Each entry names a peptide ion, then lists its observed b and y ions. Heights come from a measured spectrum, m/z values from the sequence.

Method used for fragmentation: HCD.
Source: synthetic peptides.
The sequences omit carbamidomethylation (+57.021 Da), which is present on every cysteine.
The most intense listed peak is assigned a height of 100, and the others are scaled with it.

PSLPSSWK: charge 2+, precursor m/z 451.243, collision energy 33
-----
147.11(20) y1
185.09(47) b2
298.18(6) b3
302.66(5) y5++
333.19(16) y2
420.22(15) y3
507.26(9) y4
569.29(1) b6
604.31(100) y5
717.39(26) y6
804.43(41) y7
-----

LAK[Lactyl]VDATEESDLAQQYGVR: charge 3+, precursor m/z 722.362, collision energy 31
-----
175.12(41) y1
185.13(13) b2
247.64(2) y4++
274.19(9) y2
311.67(3) y5++
331.21(45) y3
335.69(1) b6++
375.70(5) y6++
385.24(54) b3
386.22(2) b7++
411.22(3) y7++
450.74(4) b8++
467.76(1) y8++
484.31(18) b4
494.27(46) y4
515.26(14) b9++
558.77(6) b10++
599.34(12) b5
616.29(3) b11++
622.33(38) y5
633.31(1) y11++
670.38(15) b6
750.39(79) y6
771.42(13) b7
821.43(100) y7
900.47(13) b8
934.51(21) y8
1029.51(9) b9
1049.54(23) y9
1116.54(1) b10
1136.57(19) y10
1231.57(20) b11
1265.61(9) y11
1344.65(2) b12
1394.65(2) y12
1495.70(1) y13
1543.75(1) b14
-----

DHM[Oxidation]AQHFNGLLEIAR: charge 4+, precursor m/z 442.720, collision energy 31
-----
127.05(1) b2++
175.12(10) y1
180.12(1) y3++
246.16(8) y2
253.09(3) b2
300.12(1) b5++
301.19(1) y5++
333.14(1) b8+++
352.14(1) b9+++
359.24(12) y3
368.65(2) b6++
400.13(1) b3
443.26(100) y8++
456.92(1) y12+++
471.17(1) b4
488.28(15) y4
499.20(4) b8++
527.71(18) b9++
584.25(8) b10++
599.22(1) b5
601.37(5) y5
640.80(2) b11++
649.35(2) y11++
705.32(1) b12++
736.28(1) b6
758.39(1) y13++
771.47(1) y7
883.35(1) b7
997.39(1) b8
1054.42(1) b9
1167.50(1) b10
-----

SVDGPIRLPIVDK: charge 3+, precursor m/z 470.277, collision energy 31
-----
147.11(28) y1
181.11(3) y3++
187.11(34) b2
262.14(28) y2
286.18(2) y5++
302.13(5) b3
361.21(13) y3
420.77(1) y7++
474.29(2) y4
477.31(2) y8++
525.84(7) y9++
554.35(57) y10++
569.29(1) b6
571.34(2) y5
611.86(100) y11++
661.40(2) y12++
684.43(2) y6
725.39(1) b7
838.48(1) b8
-----

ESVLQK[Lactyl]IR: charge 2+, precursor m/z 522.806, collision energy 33
-----
175.12(56) y1
217.08(18) b2
288.20(26) y2
308.69(3) y4++
316.15(9) b3
365.23(8) y5++
488.32(61) y3
616.38(99) y4
729.46(100) y5
757.41(3) b6
828.53(23) y6
915.56(8) y7
-----

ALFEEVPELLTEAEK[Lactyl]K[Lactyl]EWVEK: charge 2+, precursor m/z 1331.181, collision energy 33
-----
147.11(19) y1
185.13(69) b2
276.16(34) y2
332.20(65) b3
375.22(34) y3
461.24(79) b4
561.30(80) y4
590.28(100) b5
689.35(40) b6
690.35(72) y5
890.46(76) y6
1028.53(12) b9
1090.58(59) y7
1219.62(35) y8
1290.66(75) y9
1419.70(27) y10
1520.75(82) y11
1633.83(36) y12
1746.92(19) y13
1973.01(96) y15
-----